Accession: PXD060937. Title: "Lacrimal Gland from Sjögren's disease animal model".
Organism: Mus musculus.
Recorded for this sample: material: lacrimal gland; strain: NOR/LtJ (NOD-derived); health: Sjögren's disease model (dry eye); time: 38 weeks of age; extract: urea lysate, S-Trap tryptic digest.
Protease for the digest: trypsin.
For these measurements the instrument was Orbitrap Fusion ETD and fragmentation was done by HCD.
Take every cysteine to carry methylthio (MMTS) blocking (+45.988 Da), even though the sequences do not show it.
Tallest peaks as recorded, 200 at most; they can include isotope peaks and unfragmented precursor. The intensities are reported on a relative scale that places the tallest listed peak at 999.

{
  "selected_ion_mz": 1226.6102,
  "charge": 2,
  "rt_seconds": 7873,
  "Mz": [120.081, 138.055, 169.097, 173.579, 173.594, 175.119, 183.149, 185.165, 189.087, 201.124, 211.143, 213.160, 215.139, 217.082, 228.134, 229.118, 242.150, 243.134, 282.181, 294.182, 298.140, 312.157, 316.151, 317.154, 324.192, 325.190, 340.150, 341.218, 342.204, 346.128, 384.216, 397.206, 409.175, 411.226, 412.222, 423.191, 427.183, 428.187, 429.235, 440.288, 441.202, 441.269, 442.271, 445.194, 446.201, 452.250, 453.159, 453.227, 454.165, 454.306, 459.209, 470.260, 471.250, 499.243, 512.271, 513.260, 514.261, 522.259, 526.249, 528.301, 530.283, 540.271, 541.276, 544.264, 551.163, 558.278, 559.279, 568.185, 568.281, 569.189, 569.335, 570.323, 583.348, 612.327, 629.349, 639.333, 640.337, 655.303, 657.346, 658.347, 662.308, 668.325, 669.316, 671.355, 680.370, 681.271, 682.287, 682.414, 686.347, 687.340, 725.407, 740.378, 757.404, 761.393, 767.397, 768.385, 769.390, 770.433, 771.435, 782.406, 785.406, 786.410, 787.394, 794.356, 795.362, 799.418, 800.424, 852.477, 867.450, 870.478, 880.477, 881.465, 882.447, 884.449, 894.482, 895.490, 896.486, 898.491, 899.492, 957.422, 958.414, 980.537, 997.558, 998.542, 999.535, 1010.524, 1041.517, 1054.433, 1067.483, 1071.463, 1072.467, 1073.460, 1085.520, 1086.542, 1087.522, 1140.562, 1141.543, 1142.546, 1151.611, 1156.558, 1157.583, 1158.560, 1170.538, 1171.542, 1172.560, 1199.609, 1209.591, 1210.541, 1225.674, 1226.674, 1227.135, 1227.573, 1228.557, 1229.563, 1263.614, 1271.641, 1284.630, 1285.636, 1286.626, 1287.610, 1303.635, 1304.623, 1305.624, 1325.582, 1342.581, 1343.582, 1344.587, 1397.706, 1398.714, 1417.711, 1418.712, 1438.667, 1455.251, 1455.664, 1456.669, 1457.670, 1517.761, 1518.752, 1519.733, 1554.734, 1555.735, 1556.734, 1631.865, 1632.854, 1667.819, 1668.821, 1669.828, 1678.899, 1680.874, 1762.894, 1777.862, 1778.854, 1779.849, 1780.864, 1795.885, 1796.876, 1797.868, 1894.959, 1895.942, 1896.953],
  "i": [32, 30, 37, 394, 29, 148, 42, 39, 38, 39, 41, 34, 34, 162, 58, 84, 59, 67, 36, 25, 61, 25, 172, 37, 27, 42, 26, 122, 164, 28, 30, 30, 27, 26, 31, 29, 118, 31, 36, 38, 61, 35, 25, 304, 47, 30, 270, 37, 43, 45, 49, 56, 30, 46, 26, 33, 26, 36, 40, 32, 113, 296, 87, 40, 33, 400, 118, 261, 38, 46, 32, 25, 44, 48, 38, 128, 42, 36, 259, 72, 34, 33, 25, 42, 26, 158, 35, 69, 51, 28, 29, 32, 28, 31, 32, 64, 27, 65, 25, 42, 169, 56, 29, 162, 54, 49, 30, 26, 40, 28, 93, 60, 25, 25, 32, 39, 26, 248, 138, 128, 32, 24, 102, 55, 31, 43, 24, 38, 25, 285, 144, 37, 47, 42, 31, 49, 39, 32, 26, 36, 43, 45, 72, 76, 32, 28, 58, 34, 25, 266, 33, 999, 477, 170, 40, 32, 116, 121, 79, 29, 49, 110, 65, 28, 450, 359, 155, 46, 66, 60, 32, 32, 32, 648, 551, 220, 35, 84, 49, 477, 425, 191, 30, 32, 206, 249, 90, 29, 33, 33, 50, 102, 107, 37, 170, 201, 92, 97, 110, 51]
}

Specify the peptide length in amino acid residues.
It contains 21 residues.

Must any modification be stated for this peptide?
The answer is no.

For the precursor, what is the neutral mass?
2451.206 Da, i.e. (m/z − 1.00728) × 2.

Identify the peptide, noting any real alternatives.
SEVELVQLVIDGVNYLIDCER
Match confidence: 99%

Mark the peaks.
y1 175.119
internal-LV-CO 185.165
a2 189.087
internal-EV-CO 201.124
internal-LV 213.160
internal-EL-CO 215.139
b2 217.082
internal-VQ 228.134
internal-EV 229.118
internal-QL 242.150
internal-EL 243.134
b3-H2O 298.140
b3 316.151
b3 13C 317.154
internal-VEL-H2O 324.192
internal-LVQ 341.218
internal-VEL 342.204
b4-H2O 427.183
b4-H2O 13C 428.187
internal-VQLV 440.288
internal-VELV 441.269
b4 445.194
b4 13C 446.201
y3 453.159
y3 13C 454.165
internal-LVQL 454.306
internal-ELVQ 470.260
a5 530.283
b5-H2O 540.271
b5-H2O 13C 541.276
y4-NH3 551.163
b5 558.278
b5 13C 559.279
y4 568.185
y4 13C 569.189
a6 629.349
b6-H2O 639.333
b6-H2O 13C 640.337
b6 657.346
b6 13C 658.347
y5 681.271
b7-H2O 767.397
b7-NH3 768.385
b7-NH3 13C 769.390
b7 785.406
b7 13C 786.410
y6 794.356
y6 13C 795.362
b8-H2O 880.477
b8-NH3 881.465
b8 898.491
b8 13C 899.492
y7 957.422
b9-NH3 980.537
b9 997.558
y8-NH3 1054.433
y8 1071.463
y8 13C 1072.467
y9 1170.538
y9 13C 1171.542
y11 1342.581
y11 13C 1343.582
y11 13C2 1344.587
y12 1455.664
y12 13C 1456.669
y12 13C2 1457.670
y13 1554.734
y13 13C 1555.735
y13 13C2 1556.734
y14 1667.819
y14 13C 1668.821
y14 13C2 1669.828
y15-H2O 1777.862
y15-NH3 1778.854
y15-NH3 13C 1779.849
y15-NH3 13C2 1780.864
y15 1795.885
y15 13C 1796.876
y15 13C2 1797.868
y16 1894.959

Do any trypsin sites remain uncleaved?
No missed cleavages.

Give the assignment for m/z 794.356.
m/z: 794.356 | Ion: y6 | Description: the last 6 residues (LIDCER), charge 1+